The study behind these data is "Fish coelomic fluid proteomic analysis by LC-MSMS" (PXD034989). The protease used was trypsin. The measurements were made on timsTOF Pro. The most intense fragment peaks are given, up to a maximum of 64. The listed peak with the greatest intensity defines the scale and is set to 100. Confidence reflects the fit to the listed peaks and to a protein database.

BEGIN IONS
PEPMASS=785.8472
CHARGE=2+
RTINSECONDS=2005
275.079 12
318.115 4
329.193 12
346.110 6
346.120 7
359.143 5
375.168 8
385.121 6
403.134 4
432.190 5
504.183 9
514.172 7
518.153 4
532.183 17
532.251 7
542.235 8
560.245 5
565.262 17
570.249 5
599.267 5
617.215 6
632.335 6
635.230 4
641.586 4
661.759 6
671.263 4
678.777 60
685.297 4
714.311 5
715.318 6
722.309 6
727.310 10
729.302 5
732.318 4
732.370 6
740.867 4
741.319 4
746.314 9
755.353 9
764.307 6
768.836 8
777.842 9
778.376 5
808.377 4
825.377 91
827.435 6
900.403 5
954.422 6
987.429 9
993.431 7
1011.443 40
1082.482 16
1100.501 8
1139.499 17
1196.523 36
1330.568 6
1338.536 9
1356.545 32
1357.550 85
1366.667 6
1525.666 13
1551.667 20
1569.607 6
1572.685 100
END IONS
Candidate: TIC(+57.02)GGAGEPYGEMTK (confident)
Mods: carbamidomethylation on C3; Elemental formula: C65H103N17O24S2; Precursor mass error: -0.3 ppm; Explained intensity: 46%; Backbone bonds with an ion: 8 of 14; Protein match: Ribonuclease A-domain domain-containing protein (A0A8D0AL23); Residues: 64-78; Precursor neutral mass: 1569.680 Da; Order taken from the database: T1-I2, P9-Y10, G11-K15
Peak assignments: 825.377 -> y7; 678.777 -> y13²⁺; 1011.443 -> y9; 1196.523 -> y12; 1356.545 -> y13; 1139.499 -> y11; 565.262 -> y5; 1082.482 -> y10; 275.079 -> int(C(+57.02)GG); 746.314 -> b8; 1338.536 -> y13-H2O; 542.235 -> b6-H2O; 375.168 -> b3; 532.251 -> a6; 993.431 -> y9-H2O; 346.120 -> int(C(+57.02)GGA); 954.422 -> y8; 570.249 -> y11²⁺; 599.267 -> b7-H2O; 432.190 -> b4; 560.245 -> b6